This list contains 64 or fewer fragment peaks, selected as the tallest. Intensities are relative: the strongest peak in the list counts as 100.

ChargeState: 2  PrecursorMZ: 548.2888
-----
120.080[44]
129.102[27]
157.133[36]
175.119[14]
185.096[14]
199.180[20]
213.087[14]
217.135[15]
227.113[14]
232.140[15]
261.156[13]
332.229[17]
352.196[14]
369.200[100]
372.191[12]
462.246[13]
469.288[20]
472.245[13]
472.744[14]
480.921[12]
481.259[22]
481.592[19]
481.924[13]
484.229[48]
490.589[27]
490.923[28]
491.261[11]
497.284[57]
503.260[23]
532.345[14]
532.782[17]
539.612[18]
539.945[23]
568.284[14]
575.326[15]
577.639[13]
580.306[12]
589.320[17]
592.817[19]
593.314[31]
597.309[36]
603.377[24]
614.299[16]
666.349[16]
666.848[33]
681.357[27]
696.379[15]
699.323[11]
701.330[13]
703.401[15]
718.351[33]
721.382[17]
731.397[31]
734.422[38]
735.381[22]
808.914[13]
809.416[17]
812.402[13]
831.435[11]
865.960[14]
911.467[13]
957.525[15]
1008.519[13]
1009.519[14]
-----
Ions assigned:
- y1+ +R, 175.12
- y2+ +G, 232.14
- y3+ +H, 369.20
- y5+ +DI, 597.31
- b2+ +LF, 261.16
- b5+ +HTD, 614.30
- b4-H2O+, 481.26
- F immonium, 120.08
Candidates:
1. LFHTDIHGR (good, 95%)
Chemical formula: C49H74N16O13
Calculated mass: 1094.5621 Da
Error: +0.8 ppm
Intensity explained: 19%
Backbone bonds with an ion: 6 of 8
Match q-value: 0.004
Species: Mus musculus
Residues whose order the peaks leave open: L1-F2, H3-T4
Probably mixed in: SRPGVPHPDIQFHFLPSQVIDHGR (5+), giving y4+ 484.23, b5+ 497.28, y6+ 696.38, b7+ 731.40, y8+ 911.47, y9+ 1008.52

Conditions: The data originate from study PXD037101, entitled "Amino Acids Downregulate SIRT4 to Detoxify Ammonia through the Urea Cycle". The sample was prepared from Mus musculus. Sample details: material: liver; extract: carbamyl-lysine peptide immunoenrichment. The sample was digested using trypsin. Acquisition: HCD on Orbitrap Fusion Lumos.